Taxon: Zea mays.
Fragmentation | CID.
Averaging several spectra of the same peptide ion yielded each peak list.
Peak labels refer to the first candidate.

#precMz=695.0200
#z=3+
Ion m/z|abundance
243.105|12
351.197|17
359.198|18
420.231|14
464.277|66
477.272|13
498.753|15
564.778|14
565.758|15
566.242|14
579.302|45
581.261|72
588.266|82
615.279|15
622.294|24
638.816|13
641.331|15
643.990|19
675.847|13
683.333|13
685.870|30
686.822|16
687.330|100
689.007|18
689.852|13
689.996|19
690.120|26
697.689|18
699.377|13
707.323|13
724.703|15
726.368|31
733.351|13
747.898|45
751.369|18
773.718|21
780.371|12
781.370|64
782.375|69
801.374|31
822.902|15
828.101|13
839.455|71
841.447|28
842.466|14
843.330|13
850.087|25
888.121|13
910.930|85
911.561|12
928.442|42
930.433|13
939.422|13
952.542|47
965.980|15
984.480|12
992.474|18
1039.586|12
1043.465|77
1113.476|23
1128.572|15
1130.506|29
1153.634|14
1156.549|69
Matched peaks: [(351.197, "b4"), (359.198, "y3"), (464.277, "b5"), (566.242, "y10++"), (579.302, "b6"), (588.266, "y5"), (687.330, "y6"), (689.007, "p-H2O+++"), (726.368, "b7"), (801.374, "y7"), (839.455, "b8"), (930.433, "y8"), (952.542, "b9"), (984.480, "y18-H2O++"), (1039.586, "b10"), (1113.476, "y10-H2O"), (1153.634, "b11")]
Peptide call: PGPVIDFLLSNQ[Deamidated]NVNDPSR (confidence 55%) / PGPVIDFLLSNQN[Deamidated]VNDPSR (confidence 30%) / PGPVIDFLLSN[Deamidated]QNVNDPSR (confidence 10%)